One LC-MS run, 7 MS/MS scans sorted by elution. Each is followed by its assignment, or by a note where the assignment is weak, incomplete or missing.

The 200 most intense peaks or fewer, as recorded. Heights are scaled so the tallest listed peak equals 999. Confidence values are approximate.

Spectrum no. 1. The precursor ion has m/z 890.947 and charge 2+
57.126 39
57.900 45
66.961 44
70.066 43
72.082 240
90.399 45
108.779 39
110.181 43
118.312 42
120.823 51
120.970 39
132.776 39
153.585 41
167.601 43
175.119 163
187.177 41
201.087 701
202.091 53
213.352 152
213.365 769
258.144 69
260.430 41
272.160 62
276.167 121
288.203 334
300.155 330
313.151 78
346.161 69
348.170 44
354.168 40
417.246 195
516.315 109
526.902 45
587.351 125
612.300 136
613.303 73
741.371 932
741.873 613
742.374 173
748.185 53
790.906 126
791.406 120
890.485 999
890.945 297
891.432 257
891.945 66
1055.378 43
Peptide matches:
  AEVPSGASTGAHEAVELR	90%
Annotated peaks:
mz,ion
741.371,y15 2+
201.087,b2
741.873,y15 2+ isotope
288.203,y2
300.155,b3
890.945,precursor 2+
72.082,Imm-V
417.246,y3
742.374,y15 2+ 2nd isotope
175.119,y1
612.300,b7
790.906,y16 2+
587.351,y5
791.406,y16 2+ isotope
516.315,y4
313.151,internal PSGA
613.303,b7 isotope
272.160,a3
202.091,b2 isotope
70.066,Imm-P

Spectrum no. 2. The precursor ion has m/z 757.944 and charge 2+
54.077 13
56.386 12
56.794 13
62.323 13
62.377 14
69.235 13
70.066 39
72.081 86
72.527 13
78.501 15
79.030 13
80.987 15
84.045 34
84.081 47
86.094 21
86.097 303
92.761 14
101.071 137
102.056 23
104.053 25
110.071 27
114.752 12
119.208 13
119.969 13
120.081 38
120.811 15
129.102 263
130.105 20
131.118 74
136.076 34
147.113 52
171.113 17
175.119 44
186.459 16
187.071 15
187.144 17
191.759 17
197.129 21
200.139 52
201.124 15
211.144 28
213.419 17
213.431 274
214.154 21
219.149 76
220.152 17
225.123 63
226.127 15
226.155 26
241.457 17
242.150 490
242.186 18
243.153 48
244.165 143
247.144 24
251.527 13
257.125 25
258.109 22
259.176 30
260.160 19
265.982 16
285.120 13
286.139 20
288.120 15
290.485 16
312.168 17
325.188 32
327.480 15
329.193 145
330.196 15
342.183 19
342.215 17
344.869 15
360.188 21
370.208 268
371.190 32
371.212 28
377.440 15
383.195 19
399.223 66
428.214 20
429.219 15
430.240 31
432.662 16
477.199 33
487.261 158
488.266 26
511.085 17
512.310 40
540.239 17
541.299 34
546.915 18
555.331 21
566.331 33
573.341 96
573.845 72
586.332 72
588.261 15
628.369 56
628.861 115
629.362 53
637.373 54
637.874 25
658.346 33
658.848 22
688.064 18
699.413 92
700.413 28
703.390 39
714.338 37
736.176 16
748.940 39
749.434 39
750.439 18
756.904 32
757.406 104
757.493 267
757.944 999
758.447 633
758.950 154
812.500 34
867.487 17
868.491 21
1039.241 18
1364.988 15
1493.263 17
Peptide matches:
  LQQPVHILVGTPGR	99%
Annotated peaks:
mz,ion
757.944,precursor 2+
758.447,precursor 2+ isotope
242.150,b2
86.097,Imm-L/I
370.208,b3
487.261,y5
758.950,precursor 2+ 2nd isotope
329.193,y3
101.071,Imm-Q
628.861,y12-NH3 2+
573.341,y11 2+
699.413,y7
72.081,Imm-V
586.332,y6
573.845,y11 2+ isotope
225.123,b2-NH3
628.369,y12-H2O 2+
637.373,y12 2+
629.362,y12-NH3 2+ isotope
243.153,b2 isotope
175.119,y1
703.390,b6
749.434,precursor-NH3 2+
748.940,precursor-H2O 2+
70.066,Imm-P
84.045,Imm-Q-NH3
812.500,y8
566.331,b5
325.188,internal QPV
430.240,y4
371.212,b3 isotope
700.413,y7 isotope
110.071,Imm-H
488.266,y5 isotope
637.874,y12 2+ isotope
257.125,internal QQ
197.129,internal PV
214.154,a2
342.215,a3
312.168,y3-NH3
226.127,b2-NH3 isotope
330.196,y3 isotope

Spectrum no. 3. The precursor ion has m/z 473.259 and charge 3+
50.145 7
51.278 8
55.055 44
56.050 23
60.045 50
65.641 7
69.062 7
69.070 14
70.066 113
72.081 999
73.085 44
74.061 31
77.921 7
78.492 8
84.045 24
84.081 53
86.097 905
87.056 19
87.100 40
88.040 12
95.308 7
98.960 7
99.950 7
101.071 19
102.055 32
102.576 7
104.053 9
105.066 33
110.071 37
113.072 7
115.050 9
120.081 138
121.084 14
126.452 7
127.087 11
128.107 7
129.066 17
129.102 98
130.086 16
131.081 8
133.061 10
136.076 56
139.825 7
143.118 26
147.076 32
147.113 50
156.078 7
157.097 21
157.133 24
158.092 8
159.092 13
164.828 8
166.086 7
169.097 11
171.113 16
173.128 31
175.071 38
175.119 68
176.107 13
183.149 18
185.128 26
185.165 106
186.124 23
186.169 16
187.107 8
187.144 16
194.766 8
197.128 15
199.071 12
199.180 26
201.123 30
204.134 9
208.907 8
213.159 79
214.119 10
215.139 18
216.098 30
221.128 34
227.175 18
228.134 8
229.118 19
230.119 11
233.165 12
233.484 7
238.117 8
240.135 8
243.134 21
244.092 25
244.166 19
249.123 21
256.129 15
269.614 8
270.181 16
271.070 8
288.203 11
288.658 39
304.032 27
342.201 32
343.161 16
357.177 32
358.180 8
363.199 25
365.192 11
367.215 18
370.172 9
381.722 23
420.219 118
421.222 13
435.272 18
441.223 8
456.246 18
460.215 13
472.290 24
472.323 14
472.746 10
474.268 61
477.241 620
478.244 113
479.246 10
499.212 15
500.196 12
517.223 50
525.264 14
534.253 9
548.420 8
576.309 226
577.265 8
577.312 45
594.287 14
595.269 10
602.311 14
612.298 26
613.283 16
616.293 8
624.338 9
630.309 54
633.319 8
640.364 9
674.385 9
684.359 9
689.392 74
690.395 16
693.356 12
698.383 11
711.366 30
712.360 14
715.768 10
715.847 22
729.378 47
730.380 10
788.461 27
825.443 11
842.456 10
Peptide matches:
  SSVNEIVLVGGSTR	99%
Annotated peaks:
mz,ion
72.081,Imm-V
86.097,Imm-L/I
477.241,y5
576.309,y6
420.219,y4
478.244,y5 isotope
185.165,internal IV-CO
129.102,internal VG-CO
213.159,internal IV
689.392,y7
175.119,y1
630.309,b6
517.223,b5
60.045,a1
729.378,b7
577.312,y6 isotope
73.085,Imm-V isotope
87.100,Imm-L/I isotope
288.658,y6 2+
175.071,b2
102.055,Imm-E
342.201,internal EIV
147.076,a2
357.177,internal NEI
74.061,Imm-T
711.366,b7-H2O
216.098,internal NE-CO
788.461,y8
612.298,b6-H2O
363.199,y3
244.092,internal NE
84.045,Imm-E-H2O
186.124,internal VN-CO
157.097,internal VG
243.134,internal EI
87.056,Imm-N
456.246,internal VNEI
215.139,internal EI-CO
690.395,y7 isotope
613.283,b6-NH3
270.181,internal LVG
186.169,internal IV-CO isotope
343.161,internal VNE
499.212,b5-H2O
256.129,b3-H2O
602.311,a6
460.215,y5-NH3
421.222,y4 isotope
500.196,b5-NH3
169.097,internal SV-H2O
230.119,y5-H2O 2+
730.380,b7 isotope
842.456,b8
479.246,y5 2nd isotope
214.119,internal VN
115.050,internal GG
370.172,b4-H2O
187.107,internal SV
158.092,y1-NH3
358.180,internal NEI isotope

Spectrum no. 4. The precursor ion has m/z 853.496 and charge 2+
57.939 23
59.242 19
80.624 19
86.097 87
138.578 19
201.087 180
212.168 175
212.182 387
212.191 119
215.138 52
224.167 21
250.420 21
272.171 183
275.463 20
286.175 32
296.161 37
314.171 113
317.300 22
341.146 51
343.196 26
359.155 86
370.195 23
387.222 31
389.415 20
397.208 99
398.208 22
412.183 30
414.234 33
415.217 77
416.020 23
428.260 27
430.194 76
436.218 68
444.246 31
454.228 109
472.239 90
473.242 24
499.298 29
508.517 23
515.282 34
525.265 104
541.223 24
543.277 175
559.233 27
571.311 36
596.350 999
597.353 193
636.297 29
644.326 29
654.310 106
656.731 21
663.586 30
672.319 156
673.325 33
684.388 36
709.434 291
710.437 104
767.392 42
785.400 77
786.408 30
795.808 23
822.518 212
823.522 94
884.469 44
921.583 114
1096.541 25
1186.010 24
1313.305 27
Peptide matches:
  EALTGAEIVIIPAGVPR	99%
Annotated peaks:
mz,ion
596.350,y6
709.434,y7
822.518,y8
597.353,y6 isotope
272.171,y2
201.087,b2
543.277,b6
672.319,b7
921.583,y9
314.171,b3
454.228,b5-H2O
654.310,b7-H2O
525.265,b6-H2O
710.437,y7 isotope
397.208,b4-H2O
823.522,y8 isotope
472.239,b5
86.097,Imm-L/I
359.155,internal TGAE
785.400,b8
415.217,b4
215.138,internal LT
884.469,b9
767.392,b8-H2O
296.161,b3-H2O
515.282,a6
673.325,b7 isotope
286.175,a3
444.246,a5
387.222,a4
786.408,b8 isotope
644.326,a7
499.298,y5
428.260,y4
343.196,internal ALTG
473.242,b5 isotope
398.208,b4-H2O isotope

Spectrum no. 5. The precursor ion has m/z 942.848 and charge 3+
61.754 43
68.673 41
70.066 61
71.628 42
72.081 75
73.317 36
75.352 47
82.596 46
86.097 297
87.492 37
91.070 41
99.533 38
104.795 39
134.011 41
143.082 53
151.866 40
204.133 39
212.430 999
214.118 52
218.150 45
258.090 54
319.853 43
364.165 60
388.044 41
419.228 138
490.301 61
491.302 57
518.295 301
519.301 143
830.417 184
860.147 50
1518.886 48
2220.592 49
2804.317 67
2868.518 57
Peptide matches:
  VGVYVPGGTAILPSTAIMLGVPAQVAGC(cam)K	60%
  other	40%
Annotated peaks:
mz,ion
518.295,b5
86.097,Imm-L/I
830.417,y8
519.301,b5 isotope
419.228,b4
72.081,Imm-V
490.301,a5
70.066,Imm-P
364.165,y3

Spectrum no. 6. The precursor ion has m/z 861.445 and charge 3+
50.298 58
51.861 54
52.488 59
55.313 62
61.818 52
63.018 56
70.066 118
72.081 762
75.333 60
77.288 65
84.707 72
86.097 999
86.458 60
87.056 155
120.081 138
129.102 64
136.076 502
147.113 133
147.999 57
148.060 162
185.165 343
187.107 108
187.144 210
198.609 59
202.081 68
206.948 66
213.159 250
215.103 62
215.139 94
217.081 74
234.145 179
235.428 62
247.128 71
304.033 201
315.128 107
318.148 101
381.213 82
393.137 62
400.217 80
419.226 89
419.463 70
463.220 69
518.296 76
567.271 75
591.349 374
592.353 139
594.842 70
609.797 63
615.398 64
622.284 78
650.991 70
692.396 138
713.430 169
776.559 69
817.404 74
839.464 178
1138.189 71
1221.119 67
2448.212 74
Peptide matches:
  LVSVLHNVSSNYDTDVFTPIFSK	90%
Annotated peaks:
mz,ion
86.097,Imm-L/I
72.081,Imm-V
136.076,Imm-Y
591.349,y5
185.165,a2
213.159,b2
234.145,y2
839.464,y7
87.056,Imm-N
592.353,y5 isotope
692.396,y6
120.081,Imm-F
147.113,y1
70.066,Imm-P
187.107,internal VS
381.213,y3
217.081,internal DT
463.220,internal TDVF
202.081,internal SN
129.102,y1-H2O
393.137,internal NYD
215.103,internal DV

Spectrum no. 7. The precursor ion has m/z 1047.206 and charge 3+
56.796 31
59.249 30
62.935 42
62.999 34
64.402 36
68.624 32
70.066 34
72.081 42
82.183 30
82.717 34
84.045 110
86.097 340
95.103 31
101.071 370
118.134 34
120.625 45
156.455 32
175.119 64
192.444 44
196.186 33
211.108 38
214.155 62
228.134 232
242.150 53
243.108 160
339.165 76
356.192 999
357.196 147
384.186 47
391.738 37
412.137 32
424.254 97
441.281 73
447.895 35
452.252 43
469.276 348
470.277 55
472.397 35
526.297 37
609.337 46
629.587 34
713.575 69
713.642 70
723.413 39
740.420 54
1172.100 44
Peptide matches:
  INQIGTISESIQAVQLAQSNGWGIMTSHR	60%
  other	40%
Annotated peaks:
mz,ion
356.192,b3
101.071,Imm-Q
469.276,b4
86.097,Imm-L/I
228.134,b2
243.108,internal NQ
357.196,b3 isotope
84.045,Imm-E-H2O
339.165,b3-NH3
441.281,a4
175.119,y1
214.155,internal QI-CO
470.277,b4 isotope
242.150,internal QI
609.337,b6-H2O
452.252,b4-NH3
72.081,Imm-V
211.108,b2-NH3
526.297,b5

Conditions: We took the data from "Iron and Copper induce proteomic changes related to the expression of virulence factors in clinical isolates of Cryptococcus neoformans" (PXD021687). This one is from Cryptococcus neoformans VNI. The study asks how combined iron and copper exposure changes the cytoplasmic proteome of two clinical isolates of Cryptococcus neoformans var. grubii VNI with high and low pathogenicity. Each isolate was grown in minimal medium with or without 50 µM iron plus 500 µM copper, in four biological replicates, and the conditions were compared by label-free quantitative proteomics. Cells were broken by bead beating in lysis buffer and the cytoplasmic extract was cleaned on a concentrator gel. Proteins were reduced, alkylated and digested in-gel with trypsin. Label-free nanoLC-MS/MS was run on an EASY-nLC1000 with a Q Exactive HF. Sample conditions: strain: clinical isolate 2807 (VNI); material: cytoplasmic protein extract of yeast cells; medium: minimal medium. Digestion: trypsin. Data acquired on Q Exactive HF.